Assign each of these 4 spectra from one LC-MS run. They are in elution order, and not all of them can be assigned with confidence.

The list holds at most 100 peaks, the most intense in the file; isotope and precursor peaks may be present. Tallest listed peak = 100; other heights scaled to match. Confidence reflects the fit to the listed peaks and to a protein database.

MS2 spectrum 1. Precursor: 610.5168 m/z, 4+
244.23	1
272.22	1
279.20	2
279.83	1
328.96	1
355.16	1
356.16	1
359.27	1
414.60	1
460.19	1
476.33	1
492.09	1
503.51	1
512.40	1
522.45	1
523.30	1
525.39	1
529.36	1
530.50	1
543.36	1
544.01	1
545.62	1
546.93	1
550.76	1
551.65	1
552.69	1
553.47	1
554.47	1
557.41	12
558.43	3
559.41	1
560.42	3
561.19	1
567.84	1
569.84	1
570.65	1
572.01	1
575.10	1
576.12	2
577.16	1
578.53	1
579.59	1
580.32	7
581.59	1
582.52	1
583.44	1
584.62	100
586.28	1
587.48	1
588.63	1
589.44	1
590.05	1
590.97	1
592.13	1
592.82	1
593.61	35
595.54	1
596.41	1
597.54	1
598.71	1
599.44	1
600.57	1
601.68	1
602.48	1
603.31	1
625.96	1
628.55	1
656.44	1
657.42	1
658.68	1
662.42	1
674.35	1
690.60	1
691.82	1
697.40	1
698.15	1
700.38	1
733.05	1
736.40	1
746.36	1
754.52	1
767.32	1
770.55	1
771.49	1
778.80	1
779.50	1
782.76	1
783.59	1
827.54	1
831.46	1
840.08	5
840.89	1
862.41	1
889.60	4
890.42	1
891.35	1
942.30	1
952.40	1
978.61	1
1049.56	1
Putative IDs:
1) (+57.02)-DSAQKDDMIFEDC(+57.02)GNVPSEPK (confidence 0.15)
2) DSAQKDDMIFED(+57.02)C(+57.02)GNVPSEPK (confidence 0.10)
3) DSAQKDDM(+57.02)IFEDC(+57.02)GNVPSEPK (confidence 0.05)
4) anything else (confidence 0.70)
Positional isomers that this scan does not fully resolve.
Precursor neutral mass: 2438.038 Da
Peak annotations, taking the likeliest candidate: y5++ at 279.20 | y5+ at 557.41 | y5+ iso1 at 558.43

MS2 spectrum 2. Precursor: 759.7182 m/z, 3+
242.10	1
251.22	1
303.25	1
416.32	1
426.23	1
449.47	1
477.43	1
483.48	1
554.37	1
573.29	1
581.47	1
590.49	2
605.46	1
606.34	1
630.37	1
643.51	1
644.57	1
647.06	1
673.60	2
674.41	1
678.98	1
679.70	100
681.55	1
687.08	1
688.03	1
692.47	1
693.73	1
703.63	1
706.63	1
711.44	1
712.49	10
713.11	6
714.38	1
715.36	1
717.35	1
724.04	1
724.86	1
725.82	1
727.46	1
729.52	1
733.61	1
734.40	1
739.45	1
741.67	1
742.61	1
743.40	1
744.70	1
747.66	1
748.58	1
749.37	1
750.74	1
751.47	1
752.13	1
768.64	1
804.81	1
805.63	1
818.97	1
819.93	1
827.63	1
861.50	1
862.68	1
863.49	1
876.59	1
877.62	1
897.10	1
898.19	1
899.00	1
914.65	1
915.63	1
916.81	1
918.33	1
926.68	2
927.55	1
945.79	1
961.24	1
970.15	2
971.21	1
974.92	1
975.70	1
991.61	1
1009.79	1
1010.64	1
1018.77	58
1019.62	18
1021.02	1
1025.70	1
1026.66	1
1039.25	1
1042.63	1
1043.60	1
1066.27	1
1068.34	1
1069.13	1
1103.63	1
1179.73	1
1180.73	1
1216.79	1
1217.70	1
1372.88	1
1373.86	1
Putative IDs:
1) AAVPSGASTGIYE(+57.02)ALELRDGDK (confidence 0.10)
2) AAVPSGASTGIYEALE(+57.02)LRDGDK (confidence 0.10)
3) AAVPSGASTGIYEALELRD(+57.02)GDK (confidence 0.05)
4) AAVPSGASTGIYEALELRDGD(+57.02)K (confidence 0.05)
5) anything else (confidence 0.70)
Positional isomers that this scan does not fully resolve.
Precursor neutral mass: 2276.133 Da
Peak annotations, taking the likeliest candidate: y19+++ at 679.70 | y20+++ at 712.49 | y17++ at 926.68 | y19++ at 1018.77

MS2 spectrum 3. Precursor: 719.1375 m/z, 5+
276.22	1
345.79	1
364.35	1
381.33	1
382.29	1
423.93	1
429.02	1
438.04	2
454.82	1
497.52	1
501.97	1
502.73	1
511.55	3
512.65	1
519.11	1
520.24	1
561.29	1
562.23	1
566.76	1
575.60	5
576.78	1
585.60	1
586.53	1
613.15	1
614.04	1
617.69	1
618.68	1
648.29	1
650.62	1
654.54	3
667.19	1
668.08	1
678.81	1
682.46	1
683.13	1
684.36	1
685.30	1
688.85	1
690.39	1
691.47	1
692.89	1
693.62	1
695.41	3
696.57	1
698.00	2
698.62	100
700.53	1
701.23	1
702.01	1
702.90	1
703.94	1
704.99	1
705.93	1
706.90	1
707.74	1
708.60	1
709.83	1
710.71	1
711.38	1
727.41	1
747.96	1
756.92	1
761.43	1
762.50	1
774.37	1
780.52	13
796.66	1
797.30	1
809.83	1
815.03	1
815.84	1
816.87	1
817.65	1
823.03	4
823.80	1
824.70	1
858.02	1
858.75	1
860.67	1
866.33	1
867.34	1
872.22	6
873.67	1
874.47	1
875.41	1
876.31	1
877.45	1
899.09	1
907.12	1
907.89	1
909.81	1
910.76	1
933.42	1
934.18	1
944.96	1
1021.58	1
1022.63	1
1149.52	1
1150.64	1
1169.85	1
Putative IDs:
1) (+57.02)-FRC(+57.02)PEALFQPSFLGMESC(+57.02)GIHETTFNSIMK (confidence 0.15)
2) FRC(+57.02)PEALFQPSFLGM(+57.02)ESC(+57.02)GIHETTFNSIMK (confidence 0.05)
3) FRC(+57.02)PEALFQPSFLGMESC(+57.02)GIHETTFNSIM(+57.02)K (confidence 0.05)
4) FRC(+57.02)PEALFQPSFLGMESC(+57.02)GIH(+57.02)ETTFNSIMK (confidence 0.05)
5) anything else (confidence 0.70)
Positional isomers that this scan does not fully resolve.
Precursor neutral mass: 3590.651 Da
Peak annotations, taking the likeliest candidate: none

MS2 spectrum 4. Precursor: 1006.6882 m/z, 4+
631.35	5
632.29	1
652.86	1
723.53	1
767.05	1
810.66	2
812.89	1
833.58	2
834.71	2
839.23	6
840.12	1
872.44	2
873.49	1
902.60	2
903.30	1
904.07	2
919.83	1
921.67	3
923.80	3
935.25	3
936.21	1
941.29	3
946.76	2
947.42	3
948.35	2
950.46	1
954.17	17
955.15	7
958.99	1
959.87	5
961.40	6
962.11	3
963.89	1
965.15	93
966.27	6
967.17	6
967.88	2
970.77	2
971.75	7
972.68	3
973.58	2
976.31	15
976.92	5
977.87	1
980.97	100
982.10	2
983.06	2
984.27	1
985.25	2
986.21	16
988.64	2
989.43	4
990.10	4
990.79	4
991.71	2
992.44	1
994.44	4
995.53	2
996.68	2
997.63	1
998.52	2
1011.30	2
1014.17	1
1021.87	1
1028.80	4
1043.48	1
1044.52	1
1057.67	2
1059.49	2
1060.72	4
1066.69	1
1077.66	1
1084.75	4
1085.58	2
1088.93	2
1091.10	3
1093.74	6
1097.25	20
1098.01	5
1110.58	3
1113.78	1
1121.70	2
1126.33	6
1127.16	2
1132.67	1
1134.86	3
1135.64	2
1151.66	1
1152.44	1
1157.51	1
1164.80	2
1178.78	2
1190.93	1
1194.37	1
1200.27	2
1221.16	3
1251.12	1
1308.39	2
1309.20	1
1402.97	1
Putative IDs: no peptide assigned
Precursor neutral mass: 4022.724 Da

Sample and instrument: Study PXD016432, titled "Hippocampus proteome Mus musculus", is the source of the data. The origin of the sample is Mus musculus. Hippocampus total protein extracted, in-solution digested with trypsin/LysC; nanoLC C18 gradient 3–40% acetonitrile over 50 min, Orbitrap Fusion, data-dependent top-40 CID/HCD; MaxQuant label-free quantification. Proteolysis was carried out with trypsin. Fragmentation by CID; spectra measured on Orbitrap Fusion ETD. Fragment tolerance: 0.5 m/z.